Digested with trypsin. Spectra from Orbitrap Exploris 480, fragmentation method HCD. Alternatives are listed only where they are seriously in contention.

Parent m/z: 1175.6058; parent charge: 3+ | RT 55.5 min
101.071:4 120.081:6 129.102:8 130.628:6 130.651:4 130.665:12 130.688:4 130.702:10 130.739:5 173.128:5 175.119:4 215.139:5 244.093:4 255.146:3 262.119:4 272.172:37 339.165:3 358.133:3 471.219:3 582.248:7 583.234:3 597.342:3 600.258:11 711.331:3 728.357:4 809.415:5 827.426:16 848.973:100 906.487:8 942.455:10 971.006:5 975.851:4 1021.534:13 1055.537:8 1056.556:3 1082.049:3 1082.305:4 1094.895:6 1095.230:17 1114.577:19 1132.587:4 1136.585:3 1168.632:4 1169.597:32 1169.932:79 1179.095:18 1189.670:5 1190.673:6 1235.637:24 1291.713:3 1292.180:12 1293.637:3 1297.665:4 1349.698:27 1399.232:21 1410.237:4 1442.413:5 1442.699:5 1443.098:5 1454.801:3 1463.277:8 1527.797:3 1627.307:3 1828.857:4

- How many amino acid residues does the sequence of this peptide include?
  30 residues.

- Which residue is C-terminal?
  R, arginine.

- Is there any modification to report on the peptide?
  No, nothing to report.

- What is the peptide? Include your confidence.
  ELNNEKVDILEWTEDPVTFVREALSPVEPR (confidence 99%)

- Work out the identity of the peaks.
  175.119 is y1, 272.172 is y2, 597.342 is y5, 848.973 is y15^2, 906.487 is y16^2, 971.006 is y17^2, 1021.534 is y18^2, 1114.577 is y19^2, 1179.095 is y20^2, 1235.637 is y21^2, 1292.180 is y22^2, 1349.698 is y23^2, 1399.232 is y24^2, 1463.277 is y25^2, 1527.797 is y26^2, 1094.895 is y28^3, 1132.587 is y29^3, 471.219 is b4, 600.258 is b5, 728.357 is b6, 827.426 is b7, 942.455 is b8, 1055.537 is b9, 1168.632 is b10, 1297.665 is b11, 1828.857 is b15, 1627.307 is b28^2, 255.146 is y2-NH3, 339.165 is b3-H2O, 582.248 is b5-H2O, 583.234 is b5-NH3, 711.331 is b6-NH3, 809.415 is b7-H2O, 215.139 is a2, 1169.597 is prec-H2O^3, 1169.932 is prec-NH3^3, 244.093 is NE internal, 358.133 is NNE internal, 120.081 is imm F, 1095.230 is y28^3 iso1